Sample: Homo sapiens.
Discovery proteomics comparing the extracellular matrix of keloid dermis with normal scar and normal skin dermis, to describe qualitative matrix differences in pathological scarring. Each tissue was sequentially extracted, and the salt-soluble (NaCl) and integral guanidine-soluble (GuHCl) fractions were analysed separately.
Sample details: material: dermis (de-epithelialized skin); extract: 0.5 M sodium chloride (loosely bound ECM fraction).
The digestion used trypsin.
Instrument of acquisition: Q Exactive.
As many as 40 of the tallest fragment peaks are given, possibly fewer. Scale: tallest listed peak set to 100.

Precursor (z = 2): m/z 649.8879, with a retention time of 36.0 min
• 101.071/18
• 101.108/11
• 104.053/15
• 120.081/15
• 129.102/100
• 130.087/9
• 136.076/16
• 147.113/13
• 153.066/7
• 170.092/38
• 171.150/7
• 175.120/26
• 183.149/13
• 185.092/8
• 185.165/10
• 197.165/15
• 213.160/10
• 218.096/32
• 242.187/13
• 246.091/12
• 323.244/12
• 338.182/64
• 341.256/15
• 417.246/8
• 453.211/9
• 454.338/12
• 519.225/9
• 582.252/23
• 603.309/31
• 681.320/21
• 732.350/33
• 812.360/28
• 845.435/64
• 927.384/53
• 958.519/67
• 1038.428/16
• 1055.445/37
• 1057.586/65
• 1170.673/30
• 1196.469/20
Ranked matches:
- KLVILEGELER (prob. 0.99)
PTMs: none | Formula: C58H103N15O18 | Calculated monoisotopic mass: 1297.7606 Da | Precursor mass error: +0.5 ppm | Share of listed intensity explained: 38% | Bond coverage: 8 of 10 | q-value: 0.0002 | Measured neutral mass: 1297.761 Da | Order not shown by the fragments: G7-E8, L9-E10
Fragment matches:
| m/z | ion |
|---|---|
| 175.120 | y1 |
| 417.246 | y3 |
| 603.309 | y5 |
| 732.350 | y6 |
| 845.435 | y7 |
| 958.519 | y8 |
| 1057.586 | y9 |
| 1170.673 | y10 |
| 242.187 | b2 |
| 341.256 | b3 |
| 454.338 | b4 |
| 323.244 | b3-H2O |
| 101.108 | a1 |
Likely interfering peptide: NMQDMVEDYR, 2+, precursor 650.77. Ions: b2 246.091, y2 338.182, y3 453.211, y4 582.252, y5 681.320, y6 812.360, y7 927.384, y8 1055.445